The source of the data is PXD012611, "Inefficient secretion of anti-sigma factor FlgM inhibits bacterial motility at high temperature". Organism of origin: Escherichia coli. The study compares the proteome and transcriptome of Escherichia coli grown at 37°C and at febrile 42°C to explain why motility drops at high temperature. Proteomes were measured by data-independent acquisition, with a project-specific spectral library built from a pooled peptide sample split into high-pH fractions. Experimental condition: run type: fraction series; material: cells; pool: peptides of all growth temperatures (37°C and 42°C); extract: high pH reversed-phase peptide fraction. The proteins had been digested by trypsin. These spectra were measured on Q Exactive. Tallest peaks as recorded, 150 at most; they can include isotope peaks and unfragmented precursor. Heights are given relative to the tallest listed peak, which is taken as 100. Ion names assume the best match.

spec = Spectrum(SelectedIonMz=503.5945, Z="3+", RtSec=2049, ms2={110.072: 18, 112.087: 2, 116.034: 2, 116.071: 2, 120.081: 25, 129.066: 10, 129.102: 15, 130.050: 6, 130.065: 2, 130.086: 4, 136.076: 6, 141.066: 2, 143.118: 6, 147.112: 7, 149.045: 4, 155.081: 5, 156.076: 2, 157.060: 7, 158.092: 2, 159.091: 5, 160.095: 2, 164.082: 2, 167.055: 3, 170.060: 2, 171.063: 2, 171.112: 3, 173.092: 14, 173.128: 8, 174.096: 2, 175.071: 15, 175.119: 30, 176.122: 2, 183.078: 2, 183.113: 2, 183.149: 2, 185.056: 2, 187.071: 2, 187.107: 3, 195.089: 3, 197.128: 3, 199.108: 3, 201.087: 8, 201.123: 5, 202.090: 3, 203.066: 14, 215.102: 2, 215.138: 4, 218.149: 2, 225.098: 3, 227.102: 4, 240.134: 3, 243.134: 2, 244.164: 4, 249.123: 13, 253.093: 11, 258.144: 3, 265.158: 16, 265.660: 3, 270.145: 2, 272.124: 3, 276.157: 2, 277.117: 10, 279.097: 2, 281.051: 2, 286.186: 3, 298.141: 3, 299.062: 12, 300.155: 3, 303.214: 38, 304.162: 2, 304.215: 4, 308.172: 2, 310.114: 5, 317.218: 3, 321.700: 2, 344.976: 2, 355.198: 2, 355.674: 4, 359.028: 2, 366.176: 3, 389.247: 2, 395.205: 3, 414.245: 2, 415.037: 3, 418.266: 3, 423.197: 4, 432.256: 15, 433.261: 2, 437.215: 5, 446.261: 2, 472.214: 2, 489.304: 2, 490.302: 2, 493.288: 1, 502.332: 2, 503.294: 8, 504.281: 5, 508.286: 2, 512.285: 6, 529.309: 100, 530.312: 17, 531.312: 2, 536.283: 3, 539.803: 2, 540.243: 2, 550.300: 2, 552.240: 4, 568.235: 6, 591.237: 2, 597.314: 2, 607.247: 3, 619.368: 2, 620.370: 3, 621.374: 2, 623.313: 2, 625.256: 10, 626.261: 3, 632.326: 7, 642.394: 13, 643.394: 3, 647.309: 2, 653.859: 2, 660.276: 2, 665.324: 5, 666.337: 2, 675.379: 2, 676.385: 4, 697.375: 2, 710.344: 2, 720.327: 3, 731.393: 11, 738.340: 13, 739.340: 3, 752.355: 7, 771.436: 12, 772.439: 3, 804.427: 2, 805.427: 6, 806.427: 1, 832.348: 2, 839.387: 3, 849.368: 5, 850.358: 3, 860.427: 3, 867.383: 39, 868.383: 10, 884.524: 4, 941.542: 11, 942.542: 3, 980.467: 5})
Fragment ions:
110.07  imm. H
112.09  imm. R-NH3
143.12  internal GI-CO
158.09  y1-NH3
171.11  internal GI
173.13  internal SL-CO
175.07  a2
175.12  y1
176.12  y1 isotope
183.11  internal SL-H2O
185.06  b2-H2O
195.09  internal HG
199.11  internal PE-CO
201.12  internal SL
203.07  b2
215.14  internal IE-CO
225.10  internal DH-CO
227.10  internal PE
240.13  internal EK-H2O
243.13  internal IE
253.09  internal DH
258.14  internal EK
265.16  y4++
265.66  y4++ isotope
286.19  y2-NH3
298.14  b3-H2O
300.16  internal GIE
303.21  y2
304.22  y2 isotope
308.17  internal HGI
310.11  internal DHG
321.70  y5++
355.20  internal PEK
366.18  internal LDH
414.25  y3-H2O
423.20  internal LDHG
432.26  y3
433.26  y3 isotope
437.22  internal HGIE
512.29  y4-NH3
529.31  y4
530.31  y4 isotope
531.31  y4 2nd isotope
539.80  y9++
540.24  a5
568.24  b5
597.31  y10++
607.25  b6-H2O
625.26  b6
626.26  b6 isotope
642.39  y5
643.39  y5 isotope
653.86  y11++
697.38  y12++
710.34  a7
720.33  b7-H2O
738.34  b7
739.34  b7 isotope
771.44  y6
772.44  y6 isotope
839.39  a8
849.37  b8-H2O
850.36  b8-NH3
867.38  b8
868.38  b8 isotope
884.52  y7
941.54  y8
942.54  y8 isotope
980.47  b9
Possible identities:
- N[+0.9840]SLDHGIELPEKR, probability 99%
Chemical formula: C64H105N19O23; Monoisotopic mass: 1507.7631 Da; Precursor error: -0.9 ppm; Intensity explained: 62%; Protein: Chemotaxis protein CheA (cheA, P07363); Location: 380-392; Protein's organism: Escherichia coli; Order not fixed by the main ion series: none